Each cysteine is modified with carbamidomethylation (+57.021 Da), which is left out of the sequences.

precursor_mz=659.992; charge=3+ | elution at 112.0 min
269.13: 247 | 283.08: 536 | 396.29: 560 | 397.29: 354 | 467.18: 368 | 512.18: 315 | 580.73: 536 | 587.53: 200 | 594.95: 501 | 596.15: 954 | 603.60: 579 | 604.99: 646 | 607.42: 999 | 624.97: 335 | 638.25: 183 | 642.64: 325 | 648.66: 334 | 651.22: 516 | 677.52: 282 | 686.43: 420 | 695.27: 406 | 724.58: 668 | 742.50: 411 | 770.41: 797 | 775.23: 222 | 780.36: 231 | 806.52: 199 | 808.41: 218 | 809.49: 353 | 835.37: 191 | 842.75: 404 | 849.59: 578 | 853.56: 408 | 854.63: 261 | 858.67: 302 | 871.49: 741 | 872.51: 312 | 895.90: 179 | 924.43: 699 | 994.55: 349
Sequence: VYLNGNFEGITYPESFK [90%]
Mods: none | Chemical formula: C93H132N20O28 | Bonds covered: 6 of 16 | From protein: 2,3,4,5-tetrahydropyridine-2,6-dicarboxylate N-acetyltransferase (dapH, A6QGU8) | Precursor neutral mass: 1976.954 Da
Labelled peaks:
269.13: 247 (n/a) | 283.08: 536 (n/a) | 396.29: 560 (n/a) | 397.29: 354 (n/a) | 467.18: 368 (n/a) | 512.18: 315 (n/a) | 580.73: 536 (n/a) | 587.53: 200 (n/a) | 594.95: 501 (n/a) | 596.15: 954 (n/a) | 603.60: 579 (n/a) | 604.99: 646 (b11^2+) | 607.42: 999 (y5) | 624.97: 335 (n/a) | 638.25: 183 (n/a) | 642.64: 325 (n/a) | 648.66: 334 (n/a) | 651.22: 516 (n/a) | 677.52: 282 (b12-H2O^2+) | 686.43: 420 (b12^2+) | 695.27: 406 (n/a) | 724.58: 668 (n/a) | 742.50: 411 (n/a) | 770.41: 797 (y6) | 775.23: 222 (n/a) | 780.36: 231 (a7) | 806.52: 199 (n/a) | 808.41: 218 (b7) | 809.49: 353 (n/a) | 835.37: 191 (n/a) | 842.75: 404 (n/a) | 849.59: 578 (n/a) | 853.56: 408 (n/a) | 854.63: 261 (n/a) | 858.67: 302 (y15^2+) | 871.49: 741 (y7) | 872.51: 312 (y7 isotope) | 895.90: 179 (n/a) | 924.43: 699 (n/a) | 994.55: 349 (b9)

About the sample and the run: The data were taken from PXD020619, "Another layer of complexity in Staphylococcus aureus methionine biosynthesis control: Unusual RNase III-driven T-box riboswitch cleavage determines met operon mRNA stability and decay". Species of origin: Staphylococcus aureus subsp. aureus str. Newman. Cleaved with trypsin. Tandem mass spectra were obtained by CID. Low-resolution MS/MS; allow 0.5 m/z on fragment masses.